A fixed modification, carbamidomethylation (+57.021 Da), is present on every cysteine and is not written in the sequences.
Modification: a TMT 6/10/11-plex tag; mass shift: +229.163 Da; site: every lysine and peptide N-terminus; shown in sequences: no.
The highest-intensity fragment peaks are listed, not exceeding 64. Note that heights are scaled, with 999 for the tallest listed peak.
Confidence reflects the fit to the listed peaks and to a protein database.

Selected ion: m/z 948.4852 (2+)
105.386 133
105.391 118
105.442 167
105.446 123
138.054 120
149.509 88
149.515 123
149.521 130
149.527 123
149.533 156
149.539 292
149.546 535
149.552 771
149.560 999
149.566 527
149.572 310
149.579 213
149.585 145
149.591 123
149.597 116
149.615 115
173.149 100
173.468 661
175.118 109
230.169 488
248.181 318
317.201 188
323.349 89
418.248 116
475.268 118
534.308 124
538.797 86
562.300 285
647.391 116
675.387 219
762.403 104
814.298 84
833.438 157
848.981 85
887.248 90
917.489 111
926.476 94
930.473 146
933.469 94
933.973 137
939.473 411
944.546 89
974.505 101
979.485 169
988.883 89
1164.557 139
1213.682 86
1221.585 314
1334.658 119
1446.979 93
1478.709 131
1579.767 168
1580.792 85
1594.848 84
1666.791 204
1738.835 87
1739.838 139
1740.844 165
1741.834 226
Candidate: STGSIGGGAGSSLSSAAGSR (confidence 90%)
Modified residues: only the fixed ones
Chemical formula: C72[13C]4H131N24[15N]O31
Monoisotopic mass: 1894.9547 Da
Precursor error: +0.6 ppm
Share of listed intensity explained: 28%
Source protein: SANT domain-containing protein (CTHT_0015680, G0S219)
Location: 2236-2255
Taxon: Chaetomium thermophilum
Stretches of unproven order: G7-A9, S11-S19
Assigned peaks: y1 175.118 | whole tag 230.169 | b1 317.201 | b2 418.248 | b3 475.268 | a4 534.308 | b4 562.300 | a5 647.391 | b5 675.387 | b9 917.489 | precursor-H2O(2+) 939.473 | b10 974.505 | y11 979.485 | y14 1164.557 | y15 1221.585 | y16 1334.658 | y18 1478.709 | y19 1579.767

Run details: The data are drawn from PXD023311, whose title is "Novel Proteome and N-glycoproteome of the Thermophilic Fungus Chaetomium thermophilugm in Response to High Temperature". Species of origin: Thermochaetoides thermophila. Sample details: strain: CGMCC 3.17990; material: mycelium; medium: CCM medium; time: 3 days growth; temperature: 30, 50 and 55 °C mixed in one TMT set; fraction: 13. Proteins were subjected to digestion with trypsin. MS instrument: Q Exactive Plus | fragmentation: HCD.